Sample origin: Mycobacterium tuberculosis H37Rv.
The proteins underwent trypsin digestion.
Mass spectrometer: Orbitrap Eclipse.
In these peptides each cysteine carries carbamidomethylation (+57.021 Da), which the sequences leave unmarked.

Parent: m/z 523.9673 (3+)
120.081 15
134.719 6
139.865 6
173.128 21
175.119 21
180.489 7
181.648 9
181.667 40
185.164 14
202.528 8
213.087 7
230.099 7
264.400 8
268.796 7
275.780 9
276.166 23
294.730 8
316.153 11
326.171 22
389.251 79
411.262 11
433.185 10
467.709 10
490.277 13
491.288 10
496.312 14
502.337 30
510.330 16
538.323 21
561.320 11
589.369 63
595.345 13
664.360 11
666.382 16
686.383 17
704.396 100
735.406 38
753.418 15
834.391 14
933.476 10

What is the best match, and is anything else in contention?
LPDLVGASLDSLLTR
Confidence: 0.99

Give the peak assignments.
- 704.396: y(6)
- 389.251: y(3)
- 589.369: y(5)
- 735.406: b(8)-18
- 502.337: y(4)
- 276.166: y(2)
- 326.171: b(3)
- 538.323: b(5)
- 175.119: y(1)
- 686.383: y(6)-18
- 666.382: b(7)
- 510.330: a(5)
- 753.418: b(8)
- 595.345: b(6)
- 316.153: internal-SLD
- 213.087: internal-PD